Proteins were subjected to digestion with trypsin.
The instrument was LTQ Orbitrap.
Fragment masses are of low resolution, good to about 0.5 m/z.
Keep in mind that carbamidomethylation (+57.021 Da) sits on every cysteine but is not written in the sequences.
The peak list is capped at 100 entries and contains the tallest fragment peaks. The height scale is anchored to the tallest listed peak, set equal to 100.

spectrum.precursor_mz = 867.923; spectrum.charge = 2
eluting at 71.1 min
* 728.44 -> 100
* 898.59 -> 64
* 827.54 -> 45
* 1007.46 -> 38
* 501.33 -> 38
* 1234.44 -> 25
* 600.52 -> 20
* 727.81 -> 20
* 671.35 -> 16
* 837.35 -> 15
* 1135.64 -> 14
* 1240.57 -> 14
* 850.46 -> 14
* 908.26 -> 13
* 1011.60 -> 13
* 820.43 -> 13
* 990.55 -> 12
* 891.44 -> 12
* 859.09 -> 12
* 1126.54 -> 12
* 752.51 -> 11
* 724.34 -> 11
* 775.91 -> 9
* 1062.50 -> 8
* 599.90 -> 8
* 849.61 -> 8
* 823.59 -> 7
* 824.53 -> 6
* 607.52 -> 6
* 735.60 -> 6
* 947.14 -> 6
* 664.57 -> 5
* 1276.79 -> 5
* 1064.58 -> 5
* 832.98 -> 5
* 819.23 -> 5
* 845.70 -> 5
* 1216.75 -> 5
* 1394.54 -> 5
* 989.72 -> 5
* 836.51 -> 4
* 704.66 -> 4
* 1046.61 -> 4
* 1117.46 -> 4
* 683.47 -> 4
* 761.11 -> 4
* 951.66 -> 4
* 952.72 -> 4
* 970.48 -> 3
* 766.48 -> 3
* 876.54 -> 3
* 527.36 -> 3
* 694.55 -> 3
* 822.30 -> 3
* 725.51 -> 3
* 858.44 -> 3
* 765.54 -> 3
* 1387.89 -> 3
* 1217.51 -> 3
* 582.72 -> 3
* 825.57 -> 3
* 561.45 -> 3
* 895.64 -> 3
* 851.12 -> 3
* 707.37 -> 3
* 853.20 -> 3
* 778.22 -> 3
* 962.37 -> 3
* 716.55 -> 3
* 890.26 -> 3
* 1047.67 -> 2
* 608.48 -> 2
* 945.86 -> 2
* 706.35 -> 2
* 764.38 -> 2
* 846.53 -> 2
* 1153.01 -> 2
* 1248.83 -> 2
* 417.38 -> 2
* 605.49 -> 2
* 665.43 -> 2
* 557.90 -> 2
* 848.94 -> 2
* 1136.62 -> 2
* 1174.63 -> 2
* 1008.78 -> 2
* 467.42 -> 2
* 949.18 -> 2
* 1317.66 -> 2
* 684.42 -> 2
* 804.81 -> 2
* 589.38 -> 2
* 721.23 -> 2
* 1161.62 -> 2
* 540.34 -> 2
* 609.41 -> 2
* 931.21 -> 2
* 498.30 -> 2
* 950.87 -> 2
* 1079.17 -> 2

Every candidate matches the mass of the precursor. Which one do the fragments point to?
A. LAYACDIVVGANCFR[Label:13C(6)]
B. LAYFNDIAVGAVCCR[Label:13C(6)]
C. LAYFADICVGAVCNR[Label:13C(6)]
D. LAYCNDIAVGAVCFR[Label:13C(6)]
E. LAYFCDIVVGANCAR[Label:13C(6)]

Choice B (LAYFNDIAVGAVCCR[Label:13C(6)]). b and y ions with a match: 4 for A, 21 for B, 5 for C, 4 for D and 5 for E.

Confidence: 99%
Fragment annotation: 501.33: y3 +CCR[Label:13C(6)] | 600.52: y4 +V | 671.35: y5 +A | 728.44: y6 +G | 827.54: y7 +V | 898.59: y8 +A | 1011.60: y9 +I | 1126.54: y10 +D | 1240.57: y11 +N | 775.91: y13²⁺ +YF | 724.34: b6 | 837.35: b7 +I | 908.26: b8 +A | 1007.46: b9 +V | 1064.58: b10 +G | 1135.64: b11 +A | 1234.44: b12 +V | 706.35: b6-H2O | 707.37: b6-NH3 | 820.43: b7-NH3 | 891.44: b8-NH3 | 990.55: b9-NH3 | 1046.61: b10-H2O | 1216.75: b12-H2O | 859.09: parent-H2O²⁺ | 725.51: b6 13C | 1136.62: b11 13C